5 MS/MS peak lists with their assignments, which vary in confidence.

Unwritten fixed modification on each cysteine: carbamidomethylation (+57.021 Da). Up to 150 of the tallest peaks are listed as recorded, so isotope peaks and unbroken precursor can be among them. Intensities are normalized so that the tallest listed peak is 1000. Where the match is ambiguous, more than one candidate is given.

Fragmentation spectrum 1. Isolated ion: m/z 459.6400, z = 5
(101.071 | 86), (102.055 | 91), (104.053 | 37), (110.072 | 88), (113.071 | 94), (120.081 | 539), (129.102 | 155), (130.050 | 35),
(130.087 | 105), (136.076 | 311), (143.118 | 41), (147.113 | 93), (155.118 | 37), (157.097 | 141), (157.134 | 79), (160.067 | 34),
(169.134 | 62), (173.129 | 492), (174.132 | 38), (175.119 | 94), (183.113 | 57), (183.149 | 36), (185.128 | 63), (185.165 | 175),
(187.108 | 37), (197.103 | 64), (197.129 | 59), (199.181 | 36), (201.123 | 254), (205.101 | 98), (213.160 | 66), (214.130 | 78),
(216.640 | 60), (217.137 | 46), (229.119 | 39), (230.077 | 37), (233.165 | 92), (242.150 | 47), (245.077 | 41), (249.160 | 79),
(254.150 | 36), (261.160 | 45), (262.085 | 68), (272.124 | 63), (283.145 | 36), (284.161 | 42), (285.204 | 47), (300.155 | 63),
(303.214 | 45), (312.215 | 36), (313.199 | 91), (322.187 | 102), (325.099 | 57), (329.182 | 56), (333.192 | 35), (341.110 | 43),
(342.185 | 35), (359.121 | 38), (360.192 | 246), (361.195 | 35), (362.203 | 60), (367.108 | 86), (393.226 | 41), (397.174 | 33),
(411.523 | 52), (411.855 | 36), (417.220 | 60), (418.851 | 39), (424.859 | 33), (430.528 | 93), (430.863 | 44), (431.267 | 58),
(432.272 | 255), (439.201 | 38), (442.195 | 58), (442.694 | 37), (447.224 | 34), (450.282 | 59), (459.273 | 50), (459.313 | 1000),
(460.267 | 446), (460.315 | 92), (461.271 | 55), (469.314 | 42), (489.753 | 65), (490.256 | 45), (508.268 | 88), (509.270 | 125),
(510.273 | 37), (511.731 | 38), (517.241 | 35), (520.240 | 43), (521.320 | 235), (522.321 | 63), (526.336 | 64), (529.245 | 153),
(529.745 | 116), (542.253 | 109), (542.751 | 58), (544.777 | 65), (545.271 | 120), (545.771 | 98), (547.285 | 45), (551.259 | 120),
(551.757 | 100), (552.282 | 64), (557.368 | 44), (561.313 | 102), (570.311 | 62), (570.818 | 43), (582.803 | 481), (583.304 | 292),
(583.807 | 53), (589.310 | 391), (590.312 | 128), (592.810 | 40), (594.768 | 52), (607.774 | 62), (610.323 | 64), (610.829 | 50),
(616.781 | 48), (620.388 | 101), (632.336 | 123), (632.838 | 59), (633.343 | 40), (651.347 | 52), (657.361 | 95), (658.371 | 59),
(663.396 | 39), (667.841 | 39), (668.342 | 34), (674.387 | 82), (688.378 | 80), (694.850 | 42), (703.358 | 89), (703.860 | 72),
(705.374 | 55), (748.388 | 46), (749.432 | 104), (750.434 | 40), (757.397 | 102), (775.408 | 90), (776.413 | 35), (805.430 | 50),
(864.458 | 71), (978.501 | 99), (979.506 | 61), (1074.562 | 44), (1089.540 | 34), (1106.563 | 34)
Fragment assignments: 147.11 [y1+ +K], 303.21 [y2+ +R], 450.28 [y3+ +F], 521.32 [y4+ +A], 261.16 [y4++], 620.39 [y5+ +V], 749.43 [y6+ +E], 864.46 [y7+ +D], 978.50 [y8+ +N], 489.75 [y8++], 1106.56 [y9+ +Q], 610.32 [y10++ +L], 667.84 [y11++ +D], 703.36 [y12++ +A], 214.13 [b2+ +GR], 313.20 [b3+ +V], 589.31 [b5+ +FE], 688.38 [b6+ +V], 775.41 [b7+ +S], 1074.56 [b10+ +LAD], 129.10 [y1-H2O+], 130.09 [y1-NH3+], 432.27 [y3-H2O+], 1089.54 [y9-NH3+], 544.78 [y9-H2O++], 545.27 [y9-NH3++], 694.85 [y12-NH3++], 197.10 [b2-NH3+], 757.40 [b7-H2O+], 285.20 [a3+], 561.31 [a5+], 300.16 [internal LAD], 341.11 [internal NDE-H2O], 359.12 [internal NDE], 447.22 [internal EVAF], 101.07 [imm(Q)], 102.06 [imm(E)], 120.08 [imm(F)], 490.26 [y8++ 13C], 522.32 [y4+ 13C], 545.77 [y9-NH3++ 13C], 590.31 [b5+ 13C], 610.83 [y10++ 13C], 668.34 [y11++ 13C], 703.86 [y12++ 13C], 750.43 [y6+ 13C], 776.41 [b7+ 13C], 979.51 [y8+ 13C]
Putative IDs:
- GRVFEVSLADLQNDEVAFRK with an M+1 precursor 90%
Monoisotopic mass: 2292.1862 Da
Looks chimeric with: DGVYFLYEALHGPPKK [z=4] - 272.12 [b3+], 469.31 [y4+], 526.34 [y5+], 663.40 [y6+]

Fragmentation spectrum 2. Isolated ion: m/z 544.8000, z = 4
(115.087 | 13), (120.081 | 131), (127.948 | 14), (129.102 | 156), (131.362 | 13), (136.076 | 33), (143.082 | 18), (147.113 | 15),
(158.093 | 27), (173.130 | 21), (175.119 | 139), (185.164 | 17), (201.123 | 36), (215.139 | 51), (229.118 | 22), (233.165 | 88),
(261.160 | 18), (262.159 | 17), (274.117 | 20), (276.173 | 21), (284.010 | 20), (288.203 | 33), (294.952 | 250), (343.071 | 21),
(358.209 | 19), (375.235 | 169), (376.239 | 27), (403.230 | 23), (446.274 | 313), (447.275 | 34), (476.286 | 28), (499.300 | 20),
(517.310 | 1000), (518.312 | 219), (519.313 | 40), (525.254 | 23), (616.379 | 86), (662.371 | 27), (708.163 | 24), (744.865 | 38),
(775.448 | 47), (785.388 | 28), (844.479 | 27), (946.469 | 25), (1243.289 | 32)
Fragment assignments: 175.12 [y1+ +R], 288.20 [y2+ +L], 375.24 [y3+ +S], 446.27 [y4+ +A], 517.31 [y5+ +A], 616.38 [y6+ +V], 261.16 [b2+ +LF], 476.29 [b4+ +KS], 662.37 [b5+ +W], 775.45 [b6+ +I], 158.09 [y1-NH3+], 358.21 [y3-NH3+], 499.30 [y5-H2O+], 233.17 [a2+], 115.09 [internal AA-CO], 143.08 [internal AA], 173.13 [internal SL-CO], 201.12 [internal SL], 229.12 [internal DI], 274.12 [internal SW], 276.17 [internal FK], 120.08 [imm(F)], 376.24 [y3+ 13C], 447.28 [y4+ 13C], 518.31 [y5+ 13C], 519.31 [y5+ 13C2]
Putative IDs:
- LFKSWINEKDIN(deam)AVAASLR 50%
- LFKSWIN(deam)EKDINAVAASLR 50%
The peaks do not settle the modification site.

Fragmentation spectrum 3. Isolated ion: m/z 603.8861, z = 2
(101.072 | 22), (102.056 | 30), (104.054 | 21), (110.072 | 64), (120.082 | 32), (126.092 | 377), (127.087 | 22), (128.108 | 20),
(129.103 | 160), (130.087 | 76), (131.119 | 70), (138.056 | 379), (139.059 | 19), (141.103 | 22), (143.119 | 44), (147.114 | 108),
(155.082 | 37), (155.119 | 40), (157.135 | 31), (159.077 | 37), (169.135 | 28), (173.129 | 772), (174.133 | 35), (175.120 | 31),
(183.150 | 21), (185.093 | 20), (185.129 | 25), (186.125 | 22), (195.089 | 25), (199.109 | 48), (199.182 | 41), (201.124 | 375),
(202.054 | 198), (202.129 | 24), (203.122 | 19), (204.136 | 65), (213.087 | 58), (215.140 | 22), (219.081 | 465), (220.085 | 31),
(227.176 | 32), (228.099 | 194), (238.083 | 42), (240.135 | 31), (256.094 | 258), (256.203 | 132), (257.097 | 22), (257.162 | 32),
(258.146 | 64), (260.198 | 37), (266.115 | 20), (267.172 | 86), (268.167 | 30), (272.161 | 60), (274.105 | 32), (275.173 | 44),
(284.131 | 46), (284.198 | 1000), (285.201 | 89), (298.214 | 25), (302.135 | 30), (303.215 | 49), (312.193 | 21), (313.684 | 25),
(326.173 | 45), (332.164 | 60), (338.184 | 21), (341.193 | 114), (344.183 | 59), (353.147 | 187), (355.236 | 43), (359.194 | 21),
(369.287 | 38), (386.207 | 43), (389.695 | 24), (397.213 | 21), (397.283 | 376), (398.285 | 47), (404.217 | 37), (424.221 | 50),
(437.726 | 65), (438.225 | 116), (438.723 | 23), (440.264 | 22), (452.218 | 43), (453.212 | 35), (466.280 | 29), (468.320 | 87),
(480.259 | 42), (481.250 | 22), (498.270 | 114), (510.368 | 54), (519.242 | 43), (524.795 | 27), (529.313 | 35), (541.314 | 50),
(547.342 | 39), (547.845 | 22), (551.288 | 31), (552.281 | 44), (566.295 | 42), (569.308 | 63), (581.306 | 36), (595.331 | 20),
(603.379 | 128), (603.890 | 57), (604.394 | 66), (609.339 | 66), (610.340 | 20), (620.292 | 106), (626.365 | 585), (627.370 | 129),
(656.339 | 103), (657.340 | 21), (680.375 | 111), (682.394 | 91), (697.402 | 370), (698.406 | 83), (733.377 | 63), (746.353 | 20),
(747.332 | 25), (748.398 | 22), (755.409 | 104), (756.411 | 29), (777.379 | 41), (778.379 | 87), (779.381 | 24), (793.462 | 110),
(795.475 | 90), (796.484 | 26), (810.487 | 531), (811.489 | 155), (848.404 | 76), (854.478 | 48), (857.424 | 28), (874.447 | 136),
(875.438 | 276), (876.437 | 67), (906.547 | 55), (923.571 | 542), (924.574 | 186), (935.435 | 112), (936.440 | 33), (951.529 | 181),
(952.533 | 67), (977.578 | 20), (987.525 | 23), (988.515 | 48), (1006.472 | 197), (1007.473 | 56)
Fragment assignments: 147.11 [y1+ +K], 303.22 [y2+ +R], 529.31 [y4+ +PE], 626.37 [y5+ +P], 313.68 [y5++], 697.40 [y6+ +A], 810.49 [y7+ +I], 923.57 [y8+ +I], 284.20 [b2+ +(ac)-IK], 397.28 [b3+ +I], 510.37 [b4+ +I], 129.10 [y1-H2O+], 130.09 [y1-NH3+], 609.34 [y5-NH3+], 680.38 [y6-NH3+], 793.46 [y7-NH3+], 906.55 [y8-NH3+], 267.17 [b2-NH3+], 128.11 [a1+], 256.20 [a2+], 369.29 [a3+], 298.21 [internal IIA], 480.26 [internal PPER], 102.06 [imm(E)], 285.20 [b2+ 13C], 398.29 [b3+ 13C], 610.34 [y5-NH3+ 13C], 627.37 [y5+ 13C], 698.41 [y6+ 13C], 811.49 [y7+ 13C], 924.57 [y8+ 13C]
Putative IDs:
- (ac)-IKIIAPPERK 98%
Monoisotopic mass: 1205.7496 Da

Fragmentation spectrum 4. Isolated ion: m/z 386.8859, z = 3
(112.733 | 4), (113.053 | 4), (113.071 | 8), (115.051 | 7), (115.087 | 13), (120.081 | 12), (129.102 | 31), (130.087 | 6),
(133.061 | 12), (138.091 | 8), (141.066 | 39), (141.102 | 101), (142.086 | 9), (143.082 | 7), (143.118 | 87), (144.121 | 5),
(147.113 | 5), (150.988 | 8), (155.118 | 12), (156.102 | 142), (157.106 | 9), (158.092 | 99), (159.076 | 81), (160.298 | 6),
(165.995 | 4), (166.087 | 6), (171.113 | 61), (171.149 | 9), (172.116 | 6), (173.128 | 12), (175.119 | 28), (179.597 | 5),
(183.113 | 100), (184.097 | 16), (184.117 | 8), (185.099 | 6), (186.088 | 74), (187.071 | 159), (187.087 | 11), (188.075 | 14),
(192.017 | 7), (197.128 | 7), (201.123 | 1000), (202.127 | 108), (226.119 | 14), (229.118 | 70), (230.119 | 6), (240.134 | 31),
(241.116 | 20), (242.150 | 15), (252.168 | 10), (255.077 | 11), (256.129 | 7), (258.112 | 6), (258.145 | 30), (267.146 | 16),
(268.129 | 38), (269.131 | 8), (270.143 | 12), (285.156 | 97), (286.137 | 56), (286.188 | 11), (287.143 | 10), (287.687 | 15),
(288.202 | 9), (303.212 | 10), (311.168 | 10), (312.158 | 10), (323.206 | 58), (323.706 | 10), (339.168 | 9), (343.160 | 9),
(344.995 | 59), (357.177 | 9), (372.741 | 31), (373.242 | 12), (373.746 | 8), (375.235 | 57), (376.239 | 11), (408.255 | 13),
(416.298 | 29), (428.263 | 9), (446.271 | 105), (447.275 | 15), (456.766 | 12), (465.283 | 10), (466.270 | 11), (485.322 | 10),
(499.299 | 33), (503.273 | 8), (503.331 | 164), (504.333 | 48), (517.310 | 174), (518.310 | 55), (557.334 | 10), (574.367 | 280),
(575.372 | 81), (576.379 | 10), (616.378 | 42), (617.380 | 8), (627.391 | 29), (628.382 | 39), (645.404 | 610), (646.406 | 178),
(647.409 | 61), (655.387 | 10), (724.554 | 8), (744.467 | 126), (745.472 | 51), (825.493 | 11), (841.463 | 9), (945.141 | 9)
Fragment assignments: 147.11 [y1+ +K], 303.21 [y2+ +R], 416.30 [y3+ +L], 503.33 [y4+ +S], 252.17 [y4++], 574.37 [y5+ +A], 287.69 [y5++], 645.40 [y6+ +A], 323.21 [y6++], 744.47 [y7+ +V], 372.74 [y7++], 408.26 [y8++ +A], 229.12 [b2+ +DI], 129.10 [y1-H2O+], 130.09 [y1-NH3+], 286.19 [y2-NH3+], 485.32 [y4-H2O+], 627.39 [y6-H2O+], 628.38 [y6-NH3+], 456.77 [y9-H2O++], 201.12 [a2+], 115.09 [internal AA-CO], 141.07 [internal AS-H2O], 143.08 [internal AA], 143.12 [internal AV-CO], 159.08 [internal AS], 171.11 [internal AV], 187.07 [internal N(deam)A], 242.15 [internal AVA], 357.18 [internal N(deam)AVA], 428.26 [internal ASLR], 144.12 [internal AV-CO 13C], 172.12 [internal AV 13C], 188.08 [internal N(deam)A 13C], 202.13 [a2+ 13C], 323.71 [y6++ 13C], 373.24 [y7++ 13C], 373.75 [y7++ 13C2], 504.33 [y4+ 13C], 575.37 [y5+ 13C], 576.38 [y5+ 13C2], 646.41 [y6+ 13C], 647.41 [y6+ 13C2], 745.47 [y7+ 13C]
Putative IDs:
- DIN(deam)AVAASLRK 98%
Monoisotopic mass: 1157.6404 Da

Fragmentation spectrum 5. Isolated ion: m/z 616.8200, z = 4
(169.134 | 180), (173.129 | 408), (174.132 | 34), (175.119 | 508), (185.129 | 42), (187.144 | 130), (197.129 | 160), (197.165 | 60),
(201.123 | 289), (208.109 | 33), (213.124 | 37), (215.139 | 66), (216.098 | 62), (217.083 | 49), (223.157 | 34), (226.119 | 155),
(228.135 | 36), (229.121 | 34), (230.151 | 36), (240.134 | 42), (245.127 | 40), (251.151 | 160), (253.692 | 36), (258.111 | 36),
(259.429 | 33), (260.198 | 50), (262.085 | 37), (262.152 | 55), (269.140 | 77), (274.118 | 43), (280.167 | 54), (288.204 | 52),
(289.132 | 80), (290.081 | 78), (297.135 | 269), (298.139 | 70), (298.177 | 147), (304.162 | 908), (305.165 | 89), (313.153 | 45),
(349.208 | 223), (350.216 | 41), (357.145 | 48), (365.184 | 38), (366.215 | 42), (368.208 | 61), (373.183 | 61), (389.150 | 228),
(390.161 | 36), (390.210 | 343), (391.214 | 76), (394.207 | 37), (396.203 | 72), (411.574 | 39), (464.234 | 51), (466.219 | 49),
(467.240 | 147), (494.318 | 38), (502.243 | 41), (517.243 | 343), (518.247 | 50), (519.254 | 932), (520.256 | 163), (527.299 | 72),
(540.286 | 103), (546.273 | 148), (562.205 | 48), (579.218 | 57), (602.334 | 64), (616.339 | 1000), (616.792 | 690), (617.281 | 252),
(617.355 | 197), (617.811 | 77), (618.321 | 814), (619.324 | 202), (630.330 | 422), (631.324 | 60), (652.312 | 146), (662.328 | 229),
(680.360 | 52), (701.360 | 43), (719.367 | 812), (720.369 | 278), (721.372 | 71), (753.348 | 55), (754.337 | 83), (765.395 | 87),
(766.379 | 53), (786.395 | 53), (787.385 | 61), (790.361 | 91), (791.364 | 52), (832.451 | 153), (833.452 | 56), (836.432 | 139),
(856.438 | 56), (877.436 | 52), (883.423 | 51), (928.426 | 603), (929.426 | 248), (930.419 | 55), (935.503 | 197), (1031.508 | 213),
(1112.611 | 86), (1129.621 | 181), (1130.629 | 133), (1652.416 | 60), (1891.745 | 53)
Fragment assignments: 175.12 [y1+ +R], 262.15 [y2+ +S], 390.21 [y3+ +Q], 519.25 [y4+ +E], 719.37 [y6+ +TV], 832.45 [y7+ +L], 1129.62 [y10+ +PVT], 289.13 [b2+ +KC], 517.24 [b4+ +EV], 630.33 [b5+ +L], 790.36 [b6+ +C], 245.13 [y2-NH3+], 373.18 [y3-NH3+], 701.36 [y6-H2O+], 602.33 [a5+], 280.17 [internal PVT-H2O], 298.18 [internal PVT], 389.15 [internal CEV], 391.21 [y3+ 13C], 518.25 [b4+ 13C], 520.26 [y4+ 13C], 720.37 [y6+ 13C], 721.37 [y6+ 13C2], 791.36 [b6+ 13C], 833.45 [y7+ 13C], 1130.63 [y10+ 13C]
Putative IDs:
- KCEVLCSQSNKPVTLTVEQSR with an M+1 precursor 85%
Monoisotopic mass: 2462.2257 Da

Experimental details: The sample was taken from Homo sapiens. The enzyme used for digestion was trypsin. Tandem mass spectra were obtained by HCD.